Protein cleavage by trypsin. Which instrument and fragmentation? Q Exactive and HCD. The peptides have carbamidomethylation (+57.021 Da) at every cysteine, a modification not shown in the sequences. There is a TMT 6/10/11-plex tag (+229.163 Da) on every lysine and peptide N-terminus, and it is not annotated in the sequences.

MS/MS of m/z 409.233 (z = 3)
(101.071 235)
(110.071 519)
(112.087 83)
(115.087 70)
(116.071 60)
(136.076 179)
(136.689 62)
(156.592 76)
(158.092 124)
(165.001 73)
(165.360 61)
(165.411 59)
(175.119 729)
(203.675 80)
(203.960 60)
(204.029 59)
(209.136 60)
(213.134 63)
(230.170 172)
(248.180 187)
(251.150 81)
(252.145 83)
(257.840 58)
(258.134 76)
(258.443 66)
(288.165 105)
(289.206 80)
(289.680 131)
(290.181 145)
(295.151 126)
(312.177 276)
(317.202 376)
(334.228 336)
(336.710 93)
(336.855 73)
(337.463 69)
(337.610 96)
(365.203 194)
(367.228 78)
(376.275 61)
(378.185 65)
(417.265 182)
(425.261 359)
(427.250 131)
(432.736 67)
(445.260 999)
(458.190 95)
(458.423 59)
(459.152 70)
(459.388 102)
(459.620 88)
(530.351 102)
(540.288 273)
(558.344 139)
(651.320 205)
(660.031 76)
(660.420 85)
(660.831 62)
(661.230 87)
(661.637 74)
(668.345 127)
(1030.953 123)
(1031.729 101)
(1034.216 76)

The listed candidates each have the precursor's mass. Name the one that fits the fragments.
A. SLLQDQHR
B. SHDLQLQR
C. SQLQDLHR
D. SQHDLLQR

C, namely SQLQDLHR. Count of matched b and y ions: 4 for A, 2 for B, 10 for C and 3 for D.

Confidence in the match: 0.99
Fragment ions:
- y1, 175.119
- y2, 312.177
- y2(2+), 156.592
- y3, 425.261
- y3(2+), 213.134
- y4, 540.288
- y5, 668.345
- b1, 317.202
- b2, 445.260
- b3, 558.344
- y1-NH3, 158.092
- y2-NH3, 295.151
- y5-NH3, 651.320
- b2-H2O, 427.250
- a1, 289.206
- a2, 417.265
- a3, 530.351
- internal-LH, 251.150
- imm. Q, 101.071
- imm. H, 110.071
- imm. R-NH3, 112.087
- intact tag, 230.170